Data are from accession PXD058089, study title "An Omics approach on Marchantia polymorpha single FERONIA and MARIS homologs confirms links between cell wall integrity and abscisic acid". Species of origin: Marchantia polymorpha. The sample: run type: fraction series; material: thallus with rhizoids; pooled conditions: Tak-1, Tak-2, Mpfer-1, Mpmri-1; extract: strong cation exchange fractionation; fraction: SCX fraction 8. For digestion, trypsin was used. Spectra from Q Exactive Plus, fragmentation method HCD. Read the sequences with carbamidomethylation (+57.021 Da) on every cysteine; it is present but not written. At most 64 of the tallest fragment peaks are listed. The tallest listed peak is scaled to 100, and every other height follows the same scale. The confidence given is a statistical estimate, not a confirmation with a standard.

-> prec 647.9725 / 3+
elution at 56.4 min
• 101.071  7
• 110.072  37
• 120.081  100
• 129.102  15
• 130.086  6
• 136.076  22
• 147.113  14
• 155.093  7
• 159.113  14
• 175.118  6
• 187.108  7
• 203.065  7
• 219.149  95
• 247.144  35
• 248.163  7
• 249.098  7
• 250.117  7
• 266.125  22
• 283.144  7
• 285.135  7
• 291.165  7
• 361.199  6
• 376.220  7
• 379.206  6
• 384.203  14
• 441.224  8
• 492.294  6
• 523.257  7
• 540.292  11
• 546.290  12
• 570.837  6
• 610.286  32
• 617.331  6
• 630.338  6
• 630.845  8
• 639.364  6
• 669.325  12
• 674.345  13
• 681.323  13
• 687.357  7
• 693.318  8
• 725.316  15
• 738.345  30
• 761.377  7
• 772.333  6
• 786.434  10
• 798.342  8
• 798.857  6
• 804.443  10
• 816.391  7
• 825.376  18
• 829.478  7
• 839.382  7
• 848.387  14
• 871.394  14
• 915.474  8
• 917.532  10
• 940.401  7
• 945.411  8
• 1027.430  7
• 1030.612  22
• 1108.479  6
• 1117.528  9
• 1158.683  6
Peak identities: imm(F) at 120.08; a2 at 219.15; imm(H) at 110.07; b2 at 247.14; y5 at 610.29; y7 at 738.35; y8 at 825.38; y14++ at 725.32; y1-H2O at 129.10; VFH internal at 384.20; y1 at 147.11; y16++ at 848.39; y6 at 681.32; y7-CH4SO at 674.35; y5-CH4SO at 546.29; b7 at 786.43; b10 at 1117.53; b8 at 915.47; y14-CH4SO++ at 693.32; VFHG internal at 441.22; y16-H2O++ at 839.38; y8-CH4SO at 761.38; y16-CH4SO++ at 816.39; FH internal at 285.14; y4 at 523.26; y9 at 940.40; b6 at 687.36; y3 at 376.22; y2 at 248.16; y10 at 1027.43; imm(Q) at 101.07; SD internal at 203.07; y1-NH3 at 130.09; b5 at 630.34; y15++ at 798.86
Suggested sequence: FVVFHGVESDSGASM[+15.9949]QTK
Match probability: 99%
Could also be: none
Modifications: oxidation on M15 | Molecular formula: C84H128N22O29S | Precursor error: +0.9 ppm | Matched intensity: 69% | Backbone bonds with an ion: 16 of 17 | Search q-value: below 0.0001 | Species: Marchantia polymorpha | Residues the ladder does not order: F1-V2